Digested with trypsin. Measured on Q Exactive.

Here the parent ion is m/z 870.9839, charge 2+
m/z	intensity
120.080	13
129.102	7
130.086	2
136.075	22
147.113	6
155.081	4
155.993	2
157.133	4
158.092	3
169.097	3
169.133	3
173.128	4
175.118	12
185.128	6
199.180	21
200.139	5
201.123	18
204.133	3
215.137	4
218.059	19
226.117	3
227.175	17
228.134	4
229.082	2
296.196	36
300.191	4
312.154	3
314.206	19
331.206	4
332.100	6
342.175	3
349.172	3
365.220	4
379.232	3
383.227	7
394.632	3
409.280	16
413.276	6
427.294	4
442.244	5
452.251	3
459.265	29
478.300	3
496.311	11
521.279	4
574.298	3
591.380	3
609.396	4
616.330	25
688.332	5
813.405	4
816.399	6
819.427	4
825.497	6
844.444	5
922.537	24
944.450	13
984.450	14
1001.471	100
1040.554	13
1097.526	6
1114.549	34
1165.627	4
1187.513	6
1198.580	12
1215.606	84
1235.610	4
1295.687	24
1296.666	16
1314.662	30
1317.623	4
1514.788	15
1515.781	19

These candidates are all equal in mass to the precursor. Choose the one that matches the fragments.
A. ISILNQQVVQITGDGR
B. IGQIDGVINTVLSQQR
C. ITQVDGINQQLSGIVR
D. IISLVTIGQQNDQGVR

Answer: D
Compare the matched b and y ions: 5 for A, 1 for B, 2 for C and 15 for D.

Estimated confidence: confident
Peak annotations: 175.118 -> y1; 331.206 -> y3; 459.265 -> y4; 574.298 -> y5; 688.332 -> y6; 816.399 -> y7; 944.450 -> y8; 1001.471 -> y9; 1114.549 -> y10; 1215.606 -> y11; 1314.662 -> y12; 1514.788 -> y14; 227.175 -> b2; 314.206 -> b3; 427.294 -> b4; 158.092 -> y1-NH3; 442.244 -> y4-NH3; 984.450 -> y9-NH3; 1097.526 -> y10-NH3; 1198.580 -> y11-NH3; 1296.666 -> y12-H2O; 296.196 -> b3-H2O; 409.280 -> b4-H2O; 609.396 -> b6-H2O; 199.180 -> a2; 173.128 -> int(IS-CO); 201.123 -> int(IS); 215.137 -> int(TI); 300.191 -> int(SLV); 413.276 -> int(ISLV); 1515.781 -> y14 13C